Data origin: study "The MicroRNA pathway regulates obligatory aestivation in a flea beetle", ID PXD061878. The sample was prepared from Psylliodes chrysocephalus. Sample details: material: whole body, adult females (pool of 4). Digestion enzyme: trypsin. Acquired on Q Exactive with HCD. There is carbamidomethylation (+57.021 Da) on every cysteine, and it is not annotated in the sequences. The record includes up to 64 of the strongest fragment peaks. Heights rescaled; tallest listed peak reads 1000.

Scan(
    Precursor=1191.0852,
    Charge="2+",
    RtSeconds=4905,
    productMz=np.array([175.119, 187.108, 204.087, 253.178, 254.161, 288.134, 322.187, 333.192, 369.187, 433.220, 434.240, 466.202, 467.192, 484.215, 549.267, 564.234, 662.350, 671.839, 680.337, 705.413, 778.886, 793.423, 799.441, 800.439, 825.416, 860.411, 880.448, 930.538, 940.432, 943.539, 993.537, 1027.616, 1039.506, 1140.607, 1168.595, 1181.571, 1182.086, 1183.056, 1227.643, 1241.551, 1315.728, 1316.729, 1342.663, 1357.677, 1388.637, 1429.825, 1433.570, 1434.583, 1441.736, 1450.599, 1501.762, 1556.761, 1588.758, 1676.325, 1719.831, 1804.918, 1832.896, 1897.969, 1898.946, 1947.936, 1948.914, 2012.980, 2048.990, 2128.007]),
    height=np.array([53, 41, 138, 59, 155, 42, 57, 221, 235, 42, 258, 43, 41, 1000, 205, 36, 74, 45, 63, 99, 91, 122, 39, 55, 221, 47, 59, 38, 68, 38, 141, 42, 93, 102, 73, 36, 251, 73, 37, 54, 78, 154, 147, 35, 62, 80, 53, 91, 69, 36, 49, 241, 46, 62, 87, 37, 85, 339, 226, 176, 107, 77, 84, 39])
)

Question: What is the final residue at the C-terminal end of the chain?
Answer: Residue: lysine (K).

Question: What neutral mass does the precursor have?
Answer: 2380.156 Da, i.e. (m/z − 1.00728) × 2.

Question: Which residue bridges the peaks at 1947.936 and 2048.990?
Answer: Between the peaks lies a gap of 101.054, matching threonine (T), for which the residue mass is 101.048.

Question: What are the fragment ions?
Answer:
| m/z | ion |
|---|---|
| 484.215 | b(4) |
| 1897.969 | y(16) |
| 434.240 | y(3) |
| 1182.086 | precursor-H2O(2+) |
| 1556.761 | b(14) |
| 369.187 | b(3) |
| 333.192 | y(2) |
| 825.416 | y(6) |
| 549.267 | y(4) |
| 1947.936 | b(17) |
| 254.161 | b(2) |
| 1342.663 | b(12) |
| 993.537 | b(9) |
| 793.423 | b(7) |
| 1140.607 | b(10) |
| 1039.506 | y(8) |
| 778.886 | b(14)(2+) |
| 1719.831 | b(15) |
| 1832.896 | b(16) |
| 2048.990 | b(18) |
| 2012.980 | y(17) |
| 662.350 | y(5) |
| 1441.736 | b(13) |
| 940.432 | y(7) |
| 680.337 | b(6) |
| 1388.637 | y(11) |
| 880.448 | b(8) |
| 1241.551 | y(10) |
| 860.411 | b(15)(2+) |
| 1588.758 | y(13) |
| 671.839 | b(12)(2+) |
| 466.202 | b(4)-H2O |
| 288.134 | internal TW |
| 467.192 | b(4)-NH3 |
| 2128.007 | y(18) |
| 1227.643 | b(11) |
| 1804.918 | a(16) |
| 564.234 | b(5)-NH3 |

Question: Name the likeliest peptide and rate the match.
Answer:
- RPDDPVLSIFSN[Deamidated]VDYIDTWK | 99%

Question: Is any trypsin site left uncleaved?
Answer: None.

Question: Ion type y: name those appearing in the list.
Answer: y2, y3, y4, y5, y6, y7, y8, y10, y11, y13, y16, y17 and y18.

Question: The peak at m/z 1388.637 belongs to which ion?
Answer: The peak at m/z 1388.637 comes from y(11), that is, the last 11 residues (FSNVDYIDTWK), charge 1+.